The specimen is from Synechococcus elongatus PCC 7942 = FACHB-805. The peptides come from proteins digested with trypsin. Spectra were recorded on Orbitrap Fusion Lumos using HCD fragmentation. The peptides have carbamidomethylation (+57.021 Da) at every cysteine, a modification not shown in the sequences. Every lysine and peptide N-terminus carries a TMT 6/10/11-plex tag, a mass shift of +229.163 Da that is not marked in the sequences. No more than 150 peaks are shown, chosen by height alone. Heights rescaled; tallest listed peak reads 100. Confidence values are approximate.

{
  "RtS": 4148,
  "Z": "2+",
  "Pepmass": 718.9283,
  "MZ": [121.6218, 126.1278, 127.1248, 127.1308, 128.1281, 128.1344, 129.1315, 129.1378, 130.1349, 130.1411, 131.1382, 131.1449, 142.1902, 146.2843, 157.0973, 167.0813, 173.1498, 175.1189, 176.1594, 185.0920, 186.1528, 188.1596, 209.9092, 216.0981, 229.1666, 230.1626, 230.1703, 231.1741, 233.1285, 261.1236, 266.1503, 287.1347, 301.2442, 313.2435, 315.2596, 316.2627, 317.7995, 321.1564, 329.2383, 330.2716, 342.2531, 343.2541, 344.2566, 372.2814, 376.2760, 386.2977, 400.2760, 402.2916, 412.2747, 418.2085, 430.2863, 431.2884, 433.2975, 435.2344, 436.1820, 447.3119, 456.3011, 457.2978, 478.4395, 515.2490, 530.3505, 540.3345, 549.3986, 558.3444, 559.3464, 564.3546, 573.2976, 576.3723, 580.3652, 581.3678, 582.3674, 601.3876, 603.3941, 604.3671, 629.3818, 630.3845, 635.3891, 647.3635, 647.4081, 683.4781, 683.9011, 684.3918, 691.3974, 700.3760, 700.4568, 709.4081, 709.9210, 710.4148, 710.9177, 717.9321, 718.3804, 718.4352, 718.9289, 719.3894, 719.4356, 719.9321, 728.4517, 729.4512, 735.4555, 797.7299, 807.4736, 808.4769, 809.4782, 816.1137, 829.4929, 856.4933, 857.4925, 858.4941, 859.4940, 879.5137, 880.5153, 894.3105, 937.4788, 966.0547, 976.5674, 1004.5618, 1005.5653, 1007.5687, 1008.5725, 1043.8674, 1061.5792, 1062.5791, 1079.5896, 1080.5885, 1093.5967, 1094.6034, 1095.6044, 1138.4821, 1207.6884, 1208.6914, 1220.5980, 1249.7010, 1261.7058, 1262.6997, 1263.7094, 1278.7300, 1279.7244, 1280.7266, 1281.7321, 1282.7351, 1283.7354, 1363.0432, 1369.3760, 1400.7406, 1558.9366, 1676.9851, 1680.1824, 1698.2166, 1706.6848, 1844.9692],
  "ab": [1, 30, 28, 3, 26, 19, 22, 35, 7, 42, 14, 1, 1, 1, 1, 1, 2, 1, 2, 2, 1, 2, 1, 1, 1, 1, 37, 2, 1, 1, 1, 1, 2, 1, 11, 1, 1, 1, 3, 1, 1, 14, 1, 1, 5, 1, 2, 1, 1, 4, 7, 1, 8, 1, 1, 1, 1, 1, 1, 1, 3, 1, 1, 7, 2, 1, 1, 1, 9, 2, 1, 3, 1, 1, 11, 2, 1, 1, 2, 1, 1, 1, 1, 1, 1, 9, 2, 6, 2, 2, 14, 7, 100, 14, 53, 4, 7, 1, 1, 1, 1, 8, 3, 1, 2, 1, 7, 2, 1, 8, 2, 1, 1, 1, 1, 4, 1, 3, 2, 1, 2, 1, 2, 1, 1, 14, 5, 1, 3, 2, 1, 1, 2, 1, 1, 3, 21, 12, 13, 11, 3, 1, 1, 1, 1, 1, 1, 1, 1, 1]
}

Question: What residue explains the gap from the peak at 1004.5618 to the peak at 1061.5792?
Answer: The step is 57.0174; glycine (G) has residue mass 57.0215 and matches it.

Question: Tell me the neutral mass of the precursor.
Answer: Evaluating 2 × (m/z − 1.00728) gives 1435.842 Da.

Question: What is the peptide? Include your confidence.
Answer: ISQAVEFGK
Match probability: 0.99
Not ruled out: n/a

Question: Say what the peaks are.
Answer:
| m/z | ion |
|---|---|
| 126.1278 | tag reporter |
| 127.1248 | tag reporter |
| 127.1308 | tag reporter |
| 128.1281 | tag reporter |
| 128.1344 | tag reporter |
| 129.1315 | tag reporter |
| 129.1378 | tag reporter |
| 130.1349 | tag reporter |
| 130.1411 | tag reporter |
| 131.1382 | tag reporter |
| 131.1449 | tag reporter |
| 216.0981 | SQ internal |
| 230.1703 | whole tag |
| 231.1741 | whole tag isotope |
| 287.1347 | SQA internal |
| 315.2596 | a1 |
| 316.2627 | a1 isotope |
| 343.2541 | b1 |
| 344.2566 | b1 isotope |
| 376.2760 | y1 |
| 402.2916 | a2 |
| 412.2747 | b2-18 |
| 430.2863 | b2 |
| 431.2884 | b2 isotope |
| 433.2975 | y2 |
| 530.3505 | a3 |
| 540.3345 | b3-18 |
| 558.3444 | b3 |
| 559.3464 | b3 isotope |
| 580.3652 | y3 |
| 581.3678 | y3 isotope |
| 582.3674 | y3 2nd isotope |
| 601.3876 | a4 |
| 629.3818 | b4 |
| 630.3845 | b4 isotope |
| 691.3974 | y4-18 |
| 700.4568 | a5 |
| 709.4081 | y4 |
| 709.9210 | precursor-18^2+ |
| 710.4148 | y4 isotope |
| 718.9289 | precursor^2+ |
| 719.4356 | precursor^2+ isotope |
| 719.9321 | precursor^2+ 2nd isotope |
| 728.4517 | b5 |
| 729.4512 | b5 isotope |
| 808.4769 | y5 |
| 809.4782 | y5 isotope |
| 829.4929 | a6 |
| 857.4925 | b6 |
| 858.4941 | b6 isotope |
| 859.4940 | b6 2nd isotope |
| 879.5137 | y6 |
| 880.5153 | y6 isotope |
| 976.5674 | a7 |
| 1004.5618 | b7 |
| 1005.5653 | b7 isotope |
| 1007.5687 | y7 |
| 1008.5725 | y7 isotope |
| 1061.5792 | b8 |
| 1062.5791 | b8 isotope |
| 1094.6034 | y8 |
| 1095.6044 | y8 isotope |